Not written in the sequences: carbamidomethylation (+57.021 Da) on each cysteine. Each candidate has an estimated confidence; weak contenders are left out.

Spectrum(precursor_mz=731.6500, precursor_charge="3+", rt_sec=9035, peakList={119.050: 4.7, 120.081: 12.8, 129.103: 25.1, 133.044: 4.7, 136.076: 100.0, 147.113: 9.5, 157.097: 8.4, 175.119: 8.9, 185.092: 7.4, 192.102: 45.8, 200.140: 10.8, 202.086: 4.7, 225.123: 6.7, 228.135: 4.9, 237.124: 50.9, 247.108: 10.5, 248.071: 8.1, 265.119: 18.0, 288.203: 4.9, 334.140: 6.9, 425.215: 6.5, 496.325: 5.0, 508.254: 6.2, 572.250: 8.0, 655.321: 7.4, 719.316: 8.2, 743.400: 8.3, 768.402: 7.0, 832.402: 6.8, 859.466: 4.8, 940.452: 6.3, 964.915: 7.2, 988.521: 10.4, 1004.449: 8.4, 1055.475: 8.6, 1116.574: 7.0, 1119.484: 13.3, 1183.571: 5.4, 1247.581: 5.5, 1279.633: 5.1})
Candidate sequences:
  YTSCETGFKDGDLFM(ox)SYR - 0.99
Mods: oxidation on M15
Calculated monoisotopic mass: 2191.9191 Da
Precursor error: +4.2 ppm
Explained intensity: 65%
Bond coverage: 9 of 17
Species: Homo sapiens
Order taken from the database: Y1-T2, S3-F8, G11-D12, S16-Y17
Marked peaks: 120.08 = F immonium, 133.04 = C(cam) immonium, 136.08 = Y immonium, 175.12 = y1, 237.12 = a2, 247.11 = b2-18, 248.07 = int. SC, 265.12 = b2, 334.14 = b3-18, 425.22 = y3, 508.25 = y4-64, 572.25 = y4, 655.32 = y5-64, 719.32 = y5, 768.40 = y6-64, 832.40 = y6, 940.45 = y8-64, 964.92 = y16^2+, 1004.45 = y8, 1055.48 = y9-64, 1119.48 = y9, 1183.57 = y10-64, 1247.58 = y10

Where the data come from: The sample comes from Homo sapiens. Conditions of this sample: strain: HEK293T; material: cells; method: Q Exactive, data-dependent MS/MS. The digesting enzyme was trypsin. Fragmented by HCD.